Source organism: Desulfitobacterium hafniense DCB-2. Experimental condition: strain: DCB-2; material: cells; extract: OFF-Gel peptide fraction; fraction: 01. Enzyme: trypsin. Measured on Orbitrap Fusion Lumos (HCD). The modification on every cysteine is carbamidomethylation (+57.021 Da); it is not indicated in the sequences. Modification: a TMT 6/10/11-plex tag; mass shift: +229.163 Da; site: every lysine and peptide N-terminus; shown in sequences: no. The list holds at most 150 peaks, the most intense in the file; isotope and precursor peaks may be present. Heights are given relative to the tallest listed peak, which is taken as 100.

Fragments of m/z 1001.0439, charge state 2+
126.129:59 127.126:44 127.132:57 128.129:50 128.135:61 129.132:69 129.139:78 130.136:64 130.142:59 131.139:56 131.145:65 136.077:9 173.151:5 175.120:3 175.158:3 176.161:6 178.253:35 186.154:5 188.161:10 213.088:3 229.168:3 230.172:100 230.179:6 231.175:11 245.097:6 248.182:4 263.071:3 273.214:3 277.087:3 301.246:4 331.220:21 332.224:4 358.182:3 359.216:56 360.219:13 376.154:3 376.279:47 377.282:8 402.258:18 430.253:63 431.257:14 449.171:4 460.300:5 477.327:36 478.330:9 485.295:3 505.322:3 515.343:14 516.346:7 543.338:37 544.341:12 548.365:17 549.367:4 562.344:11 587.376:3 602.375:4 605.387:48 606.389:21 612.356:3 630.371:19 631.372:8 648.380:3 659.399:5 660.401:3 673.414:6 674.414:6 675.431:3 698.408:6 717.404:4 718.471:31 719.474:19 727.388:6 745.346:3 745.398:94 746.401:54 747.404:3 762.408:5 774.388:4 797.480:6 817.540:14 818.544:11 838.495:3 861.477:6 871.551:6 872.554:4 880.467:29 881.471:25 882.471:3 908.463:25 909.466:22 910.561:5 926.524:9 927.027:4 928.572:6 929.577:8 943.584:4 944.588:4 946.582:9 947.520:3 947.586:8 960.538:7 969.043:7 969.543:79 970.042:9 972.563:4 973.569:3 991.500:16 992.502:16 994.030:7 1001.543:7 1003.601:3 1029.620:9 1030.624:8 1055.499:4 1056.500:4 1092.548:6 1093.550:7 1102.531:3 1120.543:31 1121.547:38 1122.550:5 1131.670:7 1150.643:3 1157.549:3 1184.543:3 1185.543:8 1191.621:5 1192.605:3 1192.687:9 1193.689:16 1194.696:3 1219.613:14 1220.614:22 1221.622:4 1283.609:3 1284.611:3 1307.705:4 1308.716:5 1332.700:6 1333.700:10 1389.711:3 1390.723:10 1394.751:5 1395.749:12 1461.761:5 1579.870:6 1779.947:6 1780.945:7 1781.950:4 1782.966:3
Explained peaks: 376.279 = y1 +K, 477.327 = y2 +T, 548.365 = y3 +A, 605.387 = y4 +G, 718.471 = y5 +L, 817.540 = y6 +V, 946.582 = y7 +E, 359.216 = b1 +E, 430.253 = b2 +A, 543.338 = b3 +L, 630.371 = b4 +S, 745.398 = b5 +D, 908.463 = b6 +Y, 1055.499 = b7 +M[Oxidation], 1184.543 = b8 +E, 1283.609 = b9 +V, 460.300 = y2-NH3, 587.376 = y4-H2O, 928.572 = y7-H2O, 1029.620 = y8-CH4SO, 1192.687 = y9-CH4SO, 1394.751 = y11-CH4SO, 612.356 = b4-H2O, 727.388 = b5-H2O, 991.500 = b7-CH4SO, 1120.543 = b8-CH4SO, 1219.613 = b9-CH4SO, 1332.700 = b10-CH4SO, 331.220 = a1, 402.258 = a2, 515.343 = a3, 602.375 = a4, 717.404 = a5, 880.467 = a6, 969.043 = precursor-CH4SO++, 277.087 = internal M[Oxidation]E, 376.154 = internal M[Oxidation]EV, 136.077 = imm. Y, 230.172 = tag ion, 126.129 = tag reporter, 127.126 = tag reporter, 127.132 = tag reporter, 128.129 = tag reporter, 128.135 = tag reporter, 129.132 = tag reporter, 129.139 = tag reporter, 130.136 = tag reporter, 130.142 = tag reporter, 131.139 = tag reporter, 131.145 = tag reporter, 231.175 = tag ion isotope, 332.224 = a1 isotope, 360.219 = b1 isotope, 377.282 = y1 isotope, 431.257 = b2 isotope, 478.330 = y2 isotope, 516.346 = a3 isotope, 544.341 = b3 isotope, 549.367 = y3 isotope, 606.389 = y4 isotope, 631.372 = b4 isotope, 719.474 = y5 isotope, 746.401 = b5 isotope, 747.404 = b5 2nd isotope, 818.544 = y6 isotope, 881.471 = a6 isotope, 882.471 = a6 2nd isotope, 909.466 = b6 isotope, 947.586 = y7 isotope, 992.502 = b7-CH4SO isotope, 1030.624 = y8-CH4SO isotope, 1056.500 = b7 isotope, 1121.547 = b8-CH4SO isotope, 1122.550 = b8-CH4SO 2nd isotope, 1284.611 = b9 isotope
ID: EALSDYM[Oxidation]EVLGATK
Reliability: 99%
PTMs: oxidation on M7; Theoretical neutral mass: 2000.0542 Da; Share of listed intensity explained: 78%; Cleavages seen: 13 of 13; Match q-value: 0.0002; From protein: dTDP-4-dehydrorhamnose reductase (Dhaf_4467, B8FVR8); Measured neutral mass: 2000.073 Da